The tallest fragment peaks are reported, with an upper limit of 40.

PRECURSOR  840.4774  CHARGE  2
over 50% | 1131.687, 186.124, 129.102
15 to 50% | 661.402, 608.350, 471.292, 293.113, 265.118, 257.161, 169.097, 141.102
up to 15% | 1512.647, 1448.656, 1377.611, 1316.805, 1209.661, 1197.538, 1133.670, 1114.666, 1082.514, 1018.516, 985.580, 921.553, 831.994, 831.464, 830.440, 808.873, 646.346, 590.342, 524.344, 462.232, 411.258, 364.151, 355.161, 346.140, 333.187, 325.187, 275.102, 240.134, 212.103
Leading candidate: EYAGKPISLIHPNLK
Conf.: good
Chemical formula: C78H126N20O21
Calculated monoisotopic mass: 1678.9406 Da
Error: -0.2 ppm
Backbone bonds with an ion: 6 of 14
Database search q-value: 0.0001
Order not shown by the fragments: E1-Y2, G4-K5, P6-I7, S8-I10, P12-K15
Fragment assignments: 1131.687 -> y10 | 129.102 -> y1-H2O | 186.124 -> GK internal | 471.292 -> y4 | 265.118 -> a2 | 661.402 -> PISLIH internal | 257.161 -> AGK internal | 293.113 -> b2 | 608.350 -> y5 | 346.140 -> b3-H2O | 921.553 -> y8 | 212.103 -> PN internal | 1209.661 -> b11 | 524.344 -> PISLI internal | 364.151 -> b3 | 831.464 -> precursor-H2O++ | 325.187 -> PNL internal | 275.102 -> b2-H2O | 1114.666 -> y10-NH3 | 411.258 -> PISL internal | 1316.805 -> y12

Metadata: Recorded for this sample: organism: Metallosphaera javensis; material: whole cells; treatment: none (host monoculture). The protease here was trypsin. The fragmentation method was HCD, and the measurements were made on Orbitrap Exploris 480.